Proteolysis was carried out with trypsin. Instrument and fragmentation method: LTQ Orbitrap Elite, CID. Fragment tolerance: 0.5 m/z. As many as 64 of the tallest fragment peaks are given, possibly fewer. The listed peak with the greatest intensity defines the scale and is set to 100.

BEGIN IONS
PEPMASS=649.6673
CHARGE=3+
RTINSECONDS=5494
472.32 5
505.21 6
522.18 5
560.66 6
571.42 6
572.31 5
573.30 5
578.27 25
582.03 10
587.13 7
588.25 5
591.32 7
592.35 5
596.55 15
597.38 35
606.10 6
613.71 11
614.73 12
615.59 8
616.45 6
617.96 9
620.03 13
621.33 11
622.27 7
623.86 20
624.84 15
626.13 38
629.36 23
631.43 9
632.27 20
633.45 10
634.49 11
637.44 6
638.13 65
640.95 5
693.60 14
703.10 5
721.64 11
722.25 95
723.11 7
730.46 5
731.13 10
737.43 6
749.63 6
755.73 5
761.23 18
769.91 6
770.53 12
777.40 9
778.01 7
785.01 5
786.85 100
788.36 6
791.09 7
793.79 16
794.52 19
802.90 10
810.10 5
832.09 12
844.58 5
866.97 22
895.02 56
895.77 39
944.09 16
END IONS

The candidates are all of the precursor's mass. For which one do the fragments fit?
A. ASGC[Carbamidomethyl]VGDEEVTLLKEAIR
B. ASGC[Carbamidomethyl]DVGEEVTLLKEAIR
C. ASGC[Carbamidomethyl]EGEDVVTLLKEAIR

Choose C, ASGC[Carbamidomethyl]EGEDVVTLLKEAIR. b and y ions that find a matching peak: 8 for A, 8 for B and 13 for C.

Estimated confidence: almost certain, 99%
Labelled peaks: y10(2+) = 571.42 | y11(2+) = 629.36 | y12(2+) = 693.60 | y13(2+) = 722.25 | y14(2+) = 786.85 | y15(3+) = 578.27 | y16(2+) = 895.02 | y16(3+) = 597.38 | y17(3+) = 626.13 | b5 = 505.21 | b14(2+) = 730.46